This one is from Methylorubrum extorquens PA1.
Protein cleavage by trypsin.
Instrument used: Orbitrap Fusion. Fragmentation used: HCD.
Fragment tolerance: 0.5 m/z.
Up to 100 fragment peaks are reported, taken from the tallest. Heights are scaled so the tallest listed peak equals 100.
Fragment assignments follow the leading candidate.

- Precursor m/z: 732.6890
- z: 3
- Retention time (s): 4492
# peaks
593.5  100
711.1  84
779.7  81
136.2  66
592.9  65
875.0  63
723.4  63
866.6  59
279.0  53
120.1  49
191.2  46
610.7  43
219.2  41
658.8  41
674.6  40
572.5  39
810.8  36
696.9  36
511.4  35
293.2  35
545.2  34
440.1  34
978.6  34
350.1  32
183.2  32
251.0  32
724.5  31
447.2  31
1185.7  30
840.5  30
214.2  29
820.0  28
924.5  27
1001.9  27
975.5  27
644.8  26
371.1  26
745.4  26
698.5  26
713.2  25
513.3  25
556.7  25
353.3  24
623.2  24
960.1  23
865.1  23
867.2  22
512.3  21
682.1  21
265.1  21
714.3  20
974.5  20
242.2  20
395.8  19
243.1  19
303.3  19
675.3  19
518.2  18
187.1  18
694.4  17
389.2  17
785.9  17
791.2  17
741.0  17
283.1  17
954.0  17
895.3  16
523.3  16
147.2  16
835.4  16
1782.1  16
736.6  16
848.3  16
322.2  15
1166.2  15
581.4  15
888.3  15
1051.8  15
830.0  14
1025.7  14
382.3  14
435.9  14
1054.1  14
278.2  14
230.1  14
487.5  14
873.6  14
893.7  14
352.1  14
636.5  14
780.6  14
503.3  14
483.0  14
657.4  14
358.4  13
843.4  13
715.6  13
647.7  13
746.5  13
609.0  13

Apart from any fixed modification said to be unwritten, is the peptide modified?
No modification to report.

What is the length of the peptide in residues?
Residue count: 19.

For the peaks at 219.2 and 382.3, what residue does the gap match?
The match is tyrosine (Y): gap 163.1, residue mass 163.1.

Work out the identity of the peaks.
| m/z | ion |
|---|---|
| 303.3 | y(3) +AGR |
| 440.1 | y(4) +H |
| 511.4 | y(5) +A |
| 674.6 | y(6) +Y |
| 745.4 | y(7) +A |
| 873.6 | y(8) +Q |
| 592.9 | y(11)^2 +PLT |
| 395.8 | y(11)^3 |
| 779.7 | y(14)^2 +LEM |
| 219.2 | b(2) +AF |
| 382.3 | b(3) +Y |
| 214.2 | y(2)-18 |
| 657.4 | y(6)-17 |
| 191.2 | a(2) |
| 843.4 | y(15)^2 or b(14)^2 |
| 120.1 | Imm-F |
| 136.2 | Imm-Y |
| 746.5 | y(7) isotope |

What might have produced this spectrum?
AFYEQLEMPLTQAYAHAGR, 99%

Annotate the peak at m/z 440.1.
m/z 440.1: y(4), the last 4 residues (HAGR), charge 1+.